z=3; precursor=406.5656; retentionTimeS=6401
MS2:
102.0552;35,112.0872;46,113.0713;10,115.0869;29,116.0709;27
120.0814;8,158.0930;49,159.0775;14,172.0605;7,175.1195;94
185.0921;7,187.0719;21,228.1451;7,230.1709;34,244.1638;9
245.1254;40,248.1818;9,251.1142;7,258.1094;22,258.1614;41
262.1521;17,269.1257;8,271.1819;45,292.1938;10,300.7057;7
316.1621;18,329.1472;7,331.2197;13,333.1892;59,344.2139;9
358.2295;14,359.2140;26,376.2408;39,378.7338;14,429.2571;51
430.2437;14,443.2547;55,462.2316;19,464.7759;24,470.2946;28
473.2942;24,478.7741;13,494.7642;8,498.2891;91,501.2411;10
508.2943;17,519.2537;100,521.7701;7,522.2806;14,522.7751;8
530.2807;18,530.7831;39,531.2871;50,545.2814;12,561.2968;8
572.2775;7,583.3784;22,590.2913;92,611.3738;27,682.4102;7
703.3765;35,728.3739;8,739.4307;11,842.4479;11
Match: [+229.1629]-ERIAGEASR
Estimated probability: 99%
Also possible: nothing close
Mods: a TMT 6/10/11-plex tag on the N-terminus
Theoretical neutral mass: 1216.6727 Da
Intensity explained: 64%
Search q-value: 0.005
Specificity: one end was not made by the enzyme
Residues the ladder does not order: none
What each peak is:
* 102.0552 = immonium E
* 112.0872 = immonium R-NH3
* 158.0930 = y1-NH3+
* 159.0775 = AS internal
* 175.1195 = y1+
* 187.0719 = GE internal
* 230.1709 = cleaved tag
* 245.1254 = y2-NH3+
* 258.1094 = AGE internal
* 258.1614 = b2++
* 262.1521 = y2+
* 316.1621 = y3-NH3+
* 329.1472 = AGEA internal
* 331.2197 = a1+
* 333.1892 = y3+
* 359.2140 = b1+
* 378.7338 = b5++
* 430.2437 = y8++
* 443.2547 = b6++
* 462.2316 = y4+
* 478.7741 = b7++
* 498.2891 = b2-NH3+
* 501.2411 = y5-H2O+
* 519.2537 = y5+
* 572.2775 = y6-H2O+
* 590.2913 = y6+
* 611.3738 = b3-NH3+
* 682.4102 = b4-NH3+
* 703.3765 = y7+
* 739.4307 = b5-NH3+
* 842.4479 = y8-NH3+

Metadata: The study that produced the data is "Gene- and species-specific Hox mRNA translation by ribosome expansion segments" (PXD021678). Biological source: Mus musculus. Experimental condition: strain: C3H/10T1/2; material: cell lysate; extract: 4xS1m aptamer RNA pulldown, RNase A eluate. Proteins were digested with trypsin. For these measurements the instrument was LTQ Orbitrap Elite and fragmentation was done by HCD.